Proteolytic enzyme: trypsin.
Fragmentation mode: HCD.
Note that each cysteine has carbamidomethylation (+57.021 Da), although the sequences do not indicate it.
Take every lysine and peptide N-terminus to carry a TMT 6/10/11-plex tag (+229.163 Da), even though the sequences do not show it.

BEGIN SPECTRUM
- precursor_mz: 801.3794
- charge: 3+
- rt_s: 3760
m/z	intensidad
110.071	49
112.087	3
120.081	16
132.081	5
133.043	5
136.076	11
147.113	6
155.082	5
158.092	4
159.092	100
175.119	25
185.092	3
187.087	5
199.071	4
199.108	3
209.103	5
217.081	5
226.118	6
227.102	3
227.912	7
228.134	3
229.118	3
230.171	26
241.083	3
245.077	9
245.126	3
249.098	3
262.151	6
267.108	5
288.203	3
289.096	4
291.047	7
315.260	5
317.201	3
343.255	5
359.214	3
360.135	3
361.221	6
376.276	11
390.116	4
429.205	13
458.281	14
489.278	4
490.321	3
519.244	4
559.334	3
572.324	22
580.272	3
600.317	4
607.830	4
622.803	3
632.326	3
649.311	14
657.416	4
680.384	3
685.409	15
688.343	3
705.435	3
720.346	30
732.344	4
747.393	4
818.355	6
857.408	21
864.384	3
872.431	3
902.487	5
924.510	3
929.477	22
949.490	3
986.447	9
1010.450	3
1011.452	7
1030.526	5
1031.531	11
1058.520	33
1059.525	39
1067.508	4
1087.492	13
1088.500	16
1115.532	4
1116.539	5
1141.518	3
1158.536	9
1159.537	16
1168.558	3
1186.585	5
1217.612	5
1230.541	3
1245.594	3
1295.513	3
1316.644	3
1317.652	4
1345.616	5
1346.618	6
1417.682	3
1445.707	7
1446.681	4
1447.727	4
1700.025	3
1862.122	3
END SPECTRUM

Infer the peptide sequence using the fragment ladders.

A precursor at m/z 801.3794 with charge 3+ means a neutral mass of 2401.116 Da.

y ladder from the C-terminus, baseline water + proton = 19.018:
y1 175.119: +156.101 = R
y2 262.151: +87.032 = S
y3 361.221: +99.070 = V
y4 489.278: +128.057 = Q
y5 649.311: +160.033 = C(+57.02)
y6 720.346: +71.035 = A
y7 857.408: +137.062 = H
y8 986.447: +129.039 = E
y9 1087.492: +101.045 = T
y10 1158.536: +71.044 = A
How far from the last y ion to MH+? 1243.59 = residues left unassigned

From a start of one proton (1.007), the b ions read from the N-terminal end:
b1 343.255: +342.248 = L/I with the terminal +229.16
b2 458.281: +115.026 = D
b3 572.324: +114.043 = N
b4 685.409: +113.085 = L/I
b6 929.477: +244.068 = a gap that fits D + E (order open)
b7 1058.520: +129.043 = E

Given the precursor mass, the b ion at 1058.520 and the y ion at 1158.536 break bonds that are 186.07 apart: W

Result: LDNL<gap 244.068>EWATEHACQVSR, incomplete where a mass is shown. Any L could be I.

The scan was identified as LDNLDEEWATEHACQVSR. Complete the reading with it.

244.068 Da is DE, whose residues add up to 244.070.
The whole peptide comes to 2401.117 Da, against 2401.116 measured.

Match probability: 99%
Matched peaks:
m/z 110.071: imm(H)
m/z 112.087: imm(R-NH3)
m/z 133.043: imm(C(cam))
m/z 158.092: y1-NH3
m/z 159.092: imm(W)
m/z 175.119: y1
m/z 209.103: internal HA
m/z 217.081: internal DE-CO
m/z 228.134: internal NL
m/z 229.118: internal LD
m/z 230.171: whole tag
m/z 245.077: internal DE
m/z 245.126: y2-NH3
m/z 249.098: internal EH-H2O
m/z 262.151: y2
m/z 267.108: internal EH
m/z 289.096: internal CQ
m/z 315.260: a1
m/z 343.255: b1
m/z 360.135: internal ACQ
m/z 361.221: y3
m/z 429.205: y7++
m/z 458.281: b2
m/z 489.278: y4
m/z 572.324: b3
m/z 649.311: y5
m/z 657.416: a4
m/z 685.409: b4
m/z 720.346: y6
m/z 857.408: y7
m/z 929.477: b6
m/z 986.447: y8
m/z 1030.526: a7
m/z 1058.520: b7
m/z 1059.525: b7 iso1
m/z 1087.492: y9
m/z 1088.500: y9 iso1
m/z 1141.518: y10-NH3
m/z 1158.536: y10